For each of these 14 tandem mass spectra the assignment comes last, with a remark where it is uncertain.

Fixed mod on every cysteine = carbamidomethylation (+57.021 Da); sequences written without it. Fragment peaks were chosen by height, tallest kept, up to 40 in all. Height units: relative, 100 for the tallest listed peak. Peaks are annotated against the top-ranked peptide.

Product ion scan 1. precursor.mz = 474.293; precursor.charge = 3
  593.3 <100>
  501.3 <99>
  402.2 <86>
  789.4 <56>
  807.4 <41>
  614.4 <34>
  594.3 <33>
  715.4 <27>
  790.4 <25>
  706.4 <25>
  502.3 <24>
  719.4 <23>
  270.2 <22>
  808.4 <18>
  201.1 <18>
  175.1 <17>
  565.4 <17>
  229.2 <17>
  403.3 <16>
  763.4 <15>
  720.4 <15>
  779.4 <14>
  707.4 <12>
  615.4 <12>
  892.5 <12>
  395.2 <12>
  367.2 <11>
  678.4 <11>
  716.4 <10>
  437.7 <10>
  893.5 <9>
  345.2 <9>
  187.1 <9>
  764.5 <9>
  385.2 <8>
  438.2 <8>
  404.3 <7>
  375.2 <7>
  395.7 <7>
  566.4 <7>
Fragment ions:
y(1) +R	175.1
y(3) +VA	345.2
y(4) +G	402.2
y(5) +V	501.3
y(6) +I	614.4
y(7) +T	715.4
b(2) +RL	270.2
b(3) +P	367.2
b(5) +PE	593.3
b(6) +L	706.4
b(7) +T	807.4
y(2)-NH3	229.2
y(4)-NH3	385.2
b(7)-H2O 2+	395.2
a(5)	565.4
y(4) iso1	403.3
y(5) iso1	502.3
b(5) iso1	594.3
y(6) iso1	615.4
b(6) iso1	707.4
y(7) iso1	716.4
b(7) iso1	808.4
Match: RLPPELTIVGVAR (0.99)
Share of listed intensity explained: 71%
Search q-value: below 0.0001
Order not shown by the fragments: R1-L2, P4-E5, V11-A12

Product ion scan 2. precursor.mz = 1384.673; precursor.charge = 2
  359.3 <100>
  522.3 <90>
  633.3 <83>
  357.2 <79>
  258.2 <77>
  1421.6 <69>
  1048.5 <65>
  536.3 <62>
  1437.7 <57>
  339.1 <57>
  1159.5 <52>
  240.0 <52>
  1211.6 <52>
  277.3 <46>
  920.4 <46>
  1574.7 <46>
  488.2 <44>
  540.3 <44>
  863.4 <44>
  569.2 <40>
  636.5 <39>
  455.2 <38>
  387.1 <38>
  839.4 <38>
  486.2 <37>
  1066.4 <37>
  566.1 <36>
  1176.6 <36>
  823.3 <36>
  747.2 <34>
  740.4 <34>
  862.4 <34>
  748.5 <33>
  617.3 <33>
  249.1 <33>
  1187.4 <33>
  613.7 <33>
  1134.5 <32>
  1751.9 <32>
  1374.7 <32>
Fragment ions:
y(3) +LAR	359.3
y(4) +Y	522.3
y(6) +LL	748.5
y(7) +N	862.4
y(9) +GE	1048.5
y(10) +Q	1176.6
y(12) +M[+15.9949]N	1437.7
b(2) +EQ	258.2
b(3) +V	357.2
b(5) +FE	633.3
b(2)-H2O	240.0
b(3)-H2O	339.1
b(4)-H2O	486.2
b(15)-H2O	1574.7
Match: EQVFEMPTGGAAIM[+15.9949]NQGENLLYLAR (0.75); EQVFEM[+15.9949]PTGGAAIMNQGENLLYLAR (0.15)
Positional isomers that this scan does not fully resolve.

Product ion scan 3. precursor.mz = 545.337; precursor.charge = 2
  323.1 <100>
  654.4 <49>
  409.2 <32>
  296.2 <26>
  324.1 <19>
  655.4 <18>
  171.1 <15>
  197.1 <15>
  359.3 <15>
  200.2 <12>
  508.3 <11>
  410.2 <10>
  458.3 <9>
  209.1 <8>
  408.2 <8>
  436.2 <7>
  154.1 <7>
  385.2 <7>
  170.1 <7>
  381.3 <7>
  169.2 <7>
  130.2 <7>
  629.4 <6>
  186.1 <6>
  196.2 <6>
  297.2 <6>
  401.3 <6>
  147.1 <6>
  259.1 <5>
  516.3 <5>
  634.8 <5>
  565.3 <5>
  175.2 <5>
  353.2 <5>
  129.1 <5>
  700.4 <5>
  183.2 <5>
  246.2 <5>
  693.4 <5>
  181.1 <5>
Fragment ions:
y(1) +K	147.1
y(2) +V	246.2
y(3) +L	359.3
y(4) +V	458.3
y(6) +PV	654.4
b(2) +[-17.0265]-QP	209.1
b(3) +N	323.1
b(4) +L	436.2
y(1)-H2O	129.1
y(1)-NH3	130.2
b(5)-NH3	516.3
a(2)	181.1
a(4)	408.2
y(6) iso1	655.4
Match: [-17.0265]-QPNLPVVLVK (0.99)
Share of listed intensity explained: 50%
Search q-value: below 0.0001
Order not shown by the fragments: Q1-P2, P5-V6

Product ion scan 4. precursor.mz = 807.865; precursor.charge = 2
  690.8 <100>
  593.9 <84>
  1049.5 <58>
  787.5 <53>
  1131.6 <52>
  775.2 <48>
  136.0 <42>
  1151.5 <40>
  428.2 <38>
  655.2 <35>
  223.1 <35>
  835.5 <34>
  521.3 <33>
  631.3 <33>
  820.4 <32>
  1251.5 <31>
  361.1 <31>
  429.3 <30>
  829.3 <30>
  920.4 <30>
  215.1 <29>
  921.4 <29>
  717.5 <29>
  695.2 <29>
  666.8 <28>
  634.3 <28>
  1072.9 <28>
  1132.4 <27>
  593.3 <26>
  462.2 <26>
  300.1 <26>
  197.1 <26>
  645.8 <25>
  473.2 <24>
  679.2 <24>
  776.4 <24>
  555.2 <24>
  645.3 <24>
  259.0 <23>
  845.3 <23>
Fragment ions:
y(2) +WR	361.1
y(3) +C	521.3
y(4) +I	634.3
y(6) +AD	820.4
y(9) +GGD	1049.5
y(11) +TT	1251.5
a(2)	223.1
immonium Y	136.0
Match: SYLTTGGDADICWR (0.90)
Share of listed intensity explained: 21%
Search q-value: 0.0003
Order not shown by the fragments: S1-L3, G6-D8, A9-D10, W13-R14

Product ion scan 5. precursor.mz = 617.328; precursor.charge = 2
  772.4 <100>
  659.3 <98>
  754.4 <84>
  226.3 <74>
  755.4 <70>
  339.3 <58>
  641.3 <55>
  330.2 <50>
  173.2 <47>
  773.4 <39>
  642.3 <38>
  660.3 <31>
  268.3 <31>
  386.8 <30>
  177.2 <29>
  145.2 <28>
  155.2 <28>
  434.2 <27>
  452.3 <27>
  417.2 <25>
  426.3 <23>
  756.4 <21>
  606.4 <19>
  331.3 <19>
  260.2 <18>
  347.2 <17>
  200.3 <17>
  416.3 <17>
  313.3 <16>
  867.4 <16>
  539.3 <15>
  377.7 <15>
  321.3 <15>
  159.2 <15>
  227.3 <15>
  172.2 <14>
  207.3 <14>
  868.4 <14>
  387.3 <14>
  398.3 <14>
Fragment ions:
y(2) +AS	177.2
b(2) +QA	200.3
b(3) +F	347.2
b(4) +S	434.2
b(6) +PQ	659.3
b(7) +L	772.4
y(3)-H2O	260.2
b(3)-NH3	330.2
b(4)-H2O	416.3
b(4)-NH3	417.2
b(6)-H2O	641.3
b(7)-H2O	754.4
b(8)-H2O	867.4
a(2)	172.2
b(6) iso1	660.3
b(7) iso1	773.4
Match: QAFSPQLLATAS (0.99)
Share of listed intensity explained: 49%
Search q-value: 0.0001
Order not shown by the fragments: Q1-A2, P5-Q6, L8-T10, A11-S12

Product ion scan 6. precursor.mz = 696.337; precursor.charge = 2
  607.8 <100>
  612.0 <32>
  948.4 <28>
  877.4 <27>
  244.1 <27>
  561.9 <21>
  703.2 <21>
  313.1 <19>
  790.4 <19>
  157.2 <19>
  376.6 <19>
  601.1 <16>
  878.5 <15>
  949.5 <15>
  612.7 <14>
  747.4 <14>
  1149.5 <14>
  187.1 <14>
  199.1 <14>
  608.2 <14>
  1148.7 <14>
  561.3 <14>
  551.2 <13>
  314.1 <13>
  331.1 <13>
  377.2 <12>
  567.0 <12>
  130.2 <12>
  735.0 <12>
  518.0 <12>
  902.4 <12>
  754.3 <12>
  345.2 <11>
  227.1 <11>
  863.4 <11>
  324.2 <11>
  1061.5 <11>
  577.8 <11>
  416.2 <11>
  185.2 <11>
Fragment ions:
y(7)	790.4
y(8) +S	877.4
y(9) +A	948.4
y(10) +L	1061.5
y(11) +S	1148.7
b(2) +DQ	244.1
b(3) +S	331.1
b(2)-NH3	227.1
b(3)-H2O	313.1
a(4)	416.2
y(8) iso1	878.5
y(9) iso1	949.5
Match: DQSLASATELNDK (0.99)
Share of listed intensity explained: 30%
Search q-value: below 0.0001
Order not shown by the fragments: D1-Q2, A7-K13

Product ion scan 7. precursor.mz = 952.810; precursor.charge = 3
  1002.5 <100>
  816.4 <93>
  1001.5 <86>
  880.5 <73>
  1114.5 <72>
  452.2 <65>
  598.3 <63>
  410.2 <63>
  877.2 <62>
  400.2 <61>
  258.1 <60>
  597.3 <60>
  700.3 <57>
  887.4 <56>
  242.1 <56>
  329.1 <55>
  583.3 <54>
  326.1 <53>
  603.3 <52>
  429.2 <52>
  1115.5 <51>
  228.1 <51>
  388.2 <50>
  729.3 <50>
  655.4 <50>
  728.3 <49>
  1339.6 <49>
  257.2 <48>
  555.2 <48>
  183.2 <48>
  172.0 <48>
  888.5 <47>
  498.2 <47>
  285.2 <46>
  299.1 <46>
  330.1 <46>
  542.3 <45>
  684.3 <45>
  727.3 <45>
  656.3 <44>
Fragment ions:
y(3) +IQK	388.2
y(7)	816.4
y(8) +A	887.4
y(9) +N	1001.5
b(2) +GN	172.0
b(3) +I	285.2
b(7)	729.3
a(3) or y(2)-H2O	257.2
y(10) or b(11)	1114.5
Match: GNISDLEANISQMQQLLNAAQNDIQK (0.90)
Share of listed intensity explained: 25%
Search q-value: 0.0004
Order not shown by the fragments: G1-N2, S4-E7, A8-L17, A20-D23, I24-K26

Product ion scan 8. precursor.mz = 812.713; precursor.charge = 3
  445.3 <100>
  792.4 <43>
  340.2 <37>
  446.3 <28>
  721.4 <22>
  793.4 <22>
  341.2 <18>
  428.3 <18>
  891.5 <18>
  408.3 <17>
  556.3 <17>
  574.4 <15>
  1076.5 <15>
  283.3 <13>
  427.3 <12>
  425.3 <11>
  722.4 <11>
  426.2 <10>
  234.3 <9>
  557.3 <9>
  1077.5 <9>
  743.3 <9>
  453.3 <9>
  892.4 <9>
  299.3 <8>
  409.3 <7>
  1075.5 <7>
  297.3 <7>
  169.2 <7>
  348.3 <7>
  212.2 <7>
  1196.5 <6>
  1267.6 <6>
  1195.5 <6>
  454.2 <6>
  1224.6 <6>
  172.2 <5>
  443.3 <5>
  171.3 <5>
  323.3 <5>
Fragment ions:
y(2) +SK	234.3
y(3) +N	348.3
y(4) +P	445.3
y(5) +E	574.4
y(6) +F	721.4
y(7) +A	792.4
y(8) +V	891.5
y(10) +GQ	1076.5
y(4)-H2O	427.3
y(4)-NH3	428.3
y(5)-H2O	556.3
b(2)-H2O	169.2
b(4)-H2O	340.2
b(5)-H2O	453.3
b(12)-H2O	1195.5
b(12)-NH3	1196.5
a(5)	443.3
y(4) iso1	446.3
y(6) iso1	722.4
y(7) iso1	793.4
y(8) iso1	892.4
y(10) iso1	1077.5
Match: EGNGLFNGEHSAFGQVAFEPNSK (0.90)
Share of listed intensity explained: 73%
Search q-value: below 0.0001
Order not shown by the fragments: E1-F13, G14-Q15, S22-K23

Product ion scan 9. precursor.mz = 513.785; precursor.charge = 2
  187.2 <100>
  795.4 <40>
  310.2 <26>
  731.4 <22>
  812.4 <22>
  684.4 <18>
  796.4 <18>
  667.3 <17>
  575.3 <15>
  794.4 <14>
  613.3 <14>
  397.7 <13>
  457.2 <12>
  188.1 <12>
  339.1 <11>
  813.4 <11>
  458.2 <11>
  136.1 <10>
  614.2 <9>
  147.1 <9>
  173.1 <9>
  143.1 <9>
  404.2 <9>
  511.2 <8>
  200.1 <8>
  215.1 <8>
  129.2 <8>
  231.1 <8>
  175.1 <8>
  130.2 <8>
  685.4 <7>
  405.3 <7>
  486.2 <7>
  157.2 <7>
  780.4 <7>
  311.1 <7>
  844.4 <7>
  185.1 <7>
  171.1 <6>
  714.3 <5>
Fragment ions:
y(1) +K	147.1
y(2) +Y	310.2
y(3) +F	457.2
y(5) +VG	613.3
y(6) +A	684.4
y(7) +Q	812.4
b(2) +TI	215.1
y(1)-H2O	129.2
y(6)-NH3	667.3
y(7)-H2O	794.4
y(7)-NH3	795.4
a(2)	187.2
immonium Y	136.1
y(6) iso1	685.4
y(7)-NH3 iso1	796.4
y(7) iso1	813.4
Match: TIQAVGFYK (0.99)
Share of listed intensity explained: 61%
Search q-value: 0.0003
Order not shown by the fragments: T1-I2, V5-G6

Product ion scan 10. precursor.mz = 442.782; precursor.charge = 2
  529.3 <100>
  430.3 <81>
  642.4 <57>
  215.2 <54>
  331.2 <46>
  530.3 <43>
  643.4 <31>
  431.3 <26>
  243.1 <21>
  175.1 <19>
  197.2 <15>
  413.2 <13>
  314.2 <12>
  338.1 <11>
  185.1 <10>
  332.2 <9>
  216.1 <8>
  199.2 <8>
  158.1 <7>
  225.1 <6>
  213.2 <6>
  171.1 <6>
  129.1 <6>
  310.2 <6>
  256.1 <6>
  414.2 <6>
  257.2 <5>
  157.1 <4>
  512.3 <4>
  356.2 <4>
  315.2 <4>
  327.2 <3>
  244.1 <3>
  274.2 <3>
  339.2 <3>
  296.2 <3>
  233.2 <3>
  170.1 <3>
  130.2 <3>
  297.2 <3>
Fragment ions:
y(1) +R	175.1
y(2) +V	274.2
y(3) +G	331.2
y(4) +V	430.3
y(5) +V	529.3
y(6) +I	642.4
b(2) +EL	243.1
b(3) +I	356.2
y(1)-H2O	157.1
y(1)-NH3	158.1
y(3)-NH3	314.2
y(4)-NH3	413.2
y(5)-NH3	512.3
b(2)-H2O	225.1
b(3)-H2O	338.1
a(2)	215.2
y(4) iso1	431.3
y(5) iso1	530.3
y(6) iso1	643.4
Match: ELIVVGVR (0.99)
Share of listed intensity explained: 82%
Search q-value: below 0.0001
Order not shown by the fragments: E1-L2

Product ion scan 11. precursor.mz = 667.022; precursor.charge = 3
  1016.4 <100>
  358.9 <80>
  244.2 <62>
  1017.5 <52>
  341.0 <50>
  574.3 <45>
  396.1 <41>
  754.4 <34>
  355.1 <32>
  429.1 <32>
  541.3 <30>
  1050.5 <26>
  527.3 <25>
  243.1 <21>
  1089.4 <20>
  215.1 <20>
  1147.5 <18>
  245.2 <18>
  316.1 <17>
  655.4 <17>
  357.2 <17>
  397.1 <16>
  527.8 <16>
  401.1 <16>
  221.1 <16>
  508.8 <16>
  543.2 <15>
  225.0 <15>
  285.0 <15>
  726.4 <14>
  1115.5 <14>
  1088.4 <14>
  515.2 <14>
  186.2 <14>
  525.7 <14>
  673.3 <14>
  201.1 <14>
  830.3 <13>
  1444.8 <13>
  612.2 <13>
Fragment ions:
y(8)	1016.4
y(8) 2+	508.8
y(9) +V	1115.5
y(12) +ESL	1444.8
b(2) +LE	243.1
b(3) +N	357.2
b(10) 2+	541.3
b(2)-H2O	225.0
b(7)-NH3	754.4
a(2)	215.1
a(5)	527.3
y(8) iso1	1017.5
Match: LENVVESLVPNKLEEMR (0.90)
Share of listed intensity explained: 35%
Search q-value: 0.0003
Order not shown by the fragments: L1-E2, E6-L8, N11-R17

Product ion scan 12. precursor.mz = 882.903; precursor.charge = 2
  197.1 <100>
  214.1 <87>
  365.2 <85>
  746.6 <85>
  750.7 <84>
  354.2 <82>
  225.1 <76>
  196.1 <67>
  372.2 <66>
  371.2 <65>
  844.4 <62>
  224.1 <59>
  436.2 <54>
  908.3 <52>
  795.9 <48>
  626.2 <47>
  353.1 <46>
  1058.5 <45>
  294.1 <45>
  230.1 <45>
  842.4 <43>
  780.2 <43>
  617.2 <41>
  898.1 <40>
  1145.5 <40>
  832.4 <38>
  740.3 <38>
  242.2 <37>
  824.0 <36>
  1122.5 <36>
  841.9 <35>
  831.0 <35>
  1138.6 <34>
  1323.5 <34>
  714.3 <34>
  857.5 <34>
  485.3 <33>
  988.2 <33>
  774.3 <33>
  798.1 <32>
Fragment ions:
y(2) +M[+15.9949]K	294.1
y(3) +A	365.2
y(4) +A	436.2
y(8)	908.3
y(10) +DV	1122.5
y(12) +NS	1323.5
b(2) +QL	242.2
b(3) +E	371.2
b(8)	857.5
b(2)-H2O	224.1
b(2)-NH3	225.1
b(3)-H2O	353.1
b(3)-NH3	354.2
b(6)-NH3	626.2
b(7)-H2O	740.3
a(2)	214.1
Match: QLEANSDVDDELAAM[+15.9949]K (0.99)
Share of listed intensity explained: 43%
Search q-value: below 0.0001
Order not shown by the fragments: Q1-L2, N5-S6, D7-V8, D9-L12, M15-K16

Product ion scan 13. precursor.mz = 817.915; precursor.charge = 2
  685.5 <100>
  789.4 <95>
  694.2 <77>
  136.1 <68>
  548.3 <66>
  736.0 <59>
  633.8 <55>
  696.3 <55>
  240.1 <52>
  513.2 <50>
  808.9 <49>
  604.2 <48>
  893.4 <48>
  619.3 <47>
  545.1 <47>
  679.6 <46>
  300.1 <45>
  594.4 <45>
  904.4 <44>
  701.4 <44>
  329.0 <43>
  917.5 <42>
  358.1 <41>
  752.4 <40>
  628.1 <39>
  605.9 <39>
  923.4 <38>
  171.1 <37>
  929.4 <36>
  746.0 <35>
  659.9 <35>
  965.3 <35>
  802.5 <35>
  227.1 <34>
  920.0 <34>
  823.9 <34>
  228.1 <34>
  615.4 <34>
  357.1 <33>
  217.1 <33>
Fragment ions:
y(4)	548.3
y(5) +A	619.3
y(7) +GL	789.4
b(2)-H2O	240.1
precursor-H2O 2+	808.9
immonium Y	136.1
Match: QEYPGTGIGLAICQK (0.60)

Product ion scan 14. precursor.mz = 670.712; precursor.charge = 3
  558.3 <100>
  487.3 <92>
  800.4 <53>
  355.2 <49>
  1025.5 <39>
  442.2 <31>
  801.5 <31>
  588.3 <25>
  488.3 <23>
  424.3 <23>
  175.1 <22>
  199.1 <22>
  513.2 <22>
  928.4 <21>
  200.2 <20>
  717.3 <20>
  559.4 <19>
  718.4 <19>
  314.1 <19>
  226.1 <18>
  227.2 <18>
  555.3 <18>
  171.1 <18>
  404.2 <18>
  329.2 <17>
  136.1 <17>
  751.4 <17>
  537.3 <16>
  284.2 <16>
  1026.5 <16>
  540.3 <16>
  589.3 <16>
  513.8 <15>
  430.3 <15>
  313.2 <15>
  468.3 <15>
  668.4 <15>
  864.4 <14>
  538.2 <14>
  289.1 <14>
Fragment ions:
y(1) +R	175.1
y(4) +AAI	430.3
y(5) +G	487.3
y(6) +A	558.3
y(8) +EL	800.4
y(9) +Q	928.4
y(10) +P	1025.5
y(10) 2+	513.2
b(3) +LLQ	355.2
b(4) +S	442.2
b(5) +L	555.3
b(6) +I	668.4
y(6)-H2O	540.3
b(4)-H2O	424.3
b(5)-H2O	537.3
b(7)-H2O	751.4
a(2)	199.1
y(5) iso1	488.3
y(6) iso1	559.4
y(8) iso1	801.5
y(10) iso1	1026.5
Match: LLQSLITESPQELAGAAIR (0.99)
Share of listed intensity explained: 67%
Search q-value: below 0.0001
Order not shown by the fragments: L1-Q3, T7-S9, E12-L13, A16-I18

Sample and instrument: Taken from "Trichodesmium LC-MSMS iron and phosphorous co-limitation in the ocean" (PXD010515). The sample under study is from Trichodesmium erythraeum IMS101. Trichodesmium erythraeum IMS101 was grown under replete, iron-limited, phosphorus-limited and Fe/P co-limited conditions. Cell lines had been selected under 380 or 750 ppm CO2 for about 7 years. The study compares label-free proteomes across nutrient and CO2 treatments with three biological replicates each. The protein sample was treated with trypsin for digestion. The data come from Orbitrap Fusion. Fragment m/z values are accurate only to about 0.5.